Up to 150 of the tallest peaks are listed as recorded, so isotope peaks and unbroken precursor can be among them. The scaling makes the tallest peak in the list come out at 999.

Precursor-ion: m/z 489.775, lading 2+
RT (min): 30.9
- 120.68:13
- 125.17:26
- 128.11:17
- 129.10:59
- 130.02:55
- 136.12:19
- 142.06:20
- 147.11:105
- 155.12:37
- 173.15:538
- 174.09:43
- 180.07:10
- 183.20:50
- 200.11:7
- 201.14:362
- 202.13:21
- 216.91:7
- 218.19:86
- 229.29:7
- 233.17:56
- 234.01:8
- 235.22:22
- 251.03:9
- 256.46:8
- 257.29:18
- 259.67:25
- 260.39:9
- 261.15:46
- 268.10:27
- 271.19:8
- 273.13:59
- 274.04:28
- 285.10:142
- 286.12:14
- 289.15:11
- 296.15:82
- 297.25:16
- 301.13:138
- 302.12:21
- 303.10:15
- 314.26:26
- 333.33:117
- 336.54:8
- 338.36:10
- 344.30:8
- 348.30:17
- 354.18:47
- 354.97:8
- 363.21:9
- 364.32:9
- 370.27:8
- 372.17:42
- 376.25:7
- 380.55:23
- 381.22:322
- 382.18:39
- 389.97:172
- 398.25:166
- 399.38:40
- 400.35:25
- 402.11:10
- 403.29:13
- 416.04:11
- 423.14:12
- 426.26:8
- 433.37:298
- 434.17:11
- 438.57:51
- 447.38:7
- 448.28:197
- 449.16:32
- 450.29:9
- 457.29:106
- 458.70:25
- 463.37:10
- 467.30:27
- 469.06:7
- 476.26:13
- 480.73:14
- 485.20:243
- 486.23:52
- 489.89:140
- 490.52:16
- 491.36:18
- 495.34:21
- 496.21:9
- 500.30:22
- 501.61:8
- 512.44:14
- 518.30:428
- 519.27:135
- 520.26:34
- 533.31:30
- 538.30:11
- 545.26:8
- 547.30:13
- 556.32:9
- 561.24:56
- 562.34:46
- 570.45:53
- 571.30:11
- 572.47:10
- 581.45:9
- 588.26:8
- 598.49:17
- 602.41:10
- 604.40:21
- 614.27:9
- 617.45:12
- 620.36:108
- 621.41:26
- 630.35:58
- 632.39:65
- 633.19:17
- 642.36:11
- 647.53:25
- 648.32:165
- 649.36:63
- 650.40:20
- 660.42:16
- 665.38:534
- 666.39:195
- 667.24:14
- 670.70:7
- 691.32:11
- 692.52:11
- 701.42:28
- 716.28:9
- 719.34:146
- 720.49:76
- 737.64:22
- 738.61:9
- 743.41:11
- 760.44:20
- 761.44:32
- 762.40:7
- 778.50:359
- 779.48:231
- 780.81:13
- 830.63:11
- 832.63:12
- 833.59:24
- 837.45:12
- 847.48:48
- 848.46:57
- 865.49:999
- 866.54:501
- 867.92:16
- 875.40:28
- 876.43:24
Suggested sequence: ISIFHYAK 0.99
Mods: none | Protein: Myelin protein P0 (Mpz, P27573) | Species: Mus musculus | Termini: one end was not made by the enzyme | Order taken from the database: none
Marked peaks:
  147.11 y1
  218.19 y2
  381.22 y3
  518.30 y4
  665.38 y5
  333.33 y5++
  778.50 y6
  389.97 y6++
  865.49 y7
  433.37 y7++
  201.14 b2
  314.26 b3
  129.10 y1-H2O
  500.30 y4-H2O
  648.32 y5-NH3
  847.48 y7-H2O
  848.46 y7-NH3
  183.20 b2-H2O
  296.15 b3-H2O
  173.15 a2
  382.18 y3 isotope
  519.27 y4 isotope
  649.36 y5-NH3 isotope
  666.39 y5 isotope
  779.48 y6 isotope
  866.54 y7 isotope

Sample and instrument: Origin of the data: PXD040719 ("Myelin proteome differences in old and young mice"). The sample originates from Mus musculus. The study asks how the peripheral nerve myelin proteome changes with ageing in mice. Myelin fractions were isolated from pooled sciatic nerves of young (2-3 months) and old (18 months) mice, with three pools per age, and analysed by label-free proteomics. The digest was prepared with trypsin. MS/MS on Orbitrap Fusion Lumos, fragmentation by HCD. Low-resolution MS/MS; allow 0.5 m/z on fragment masses.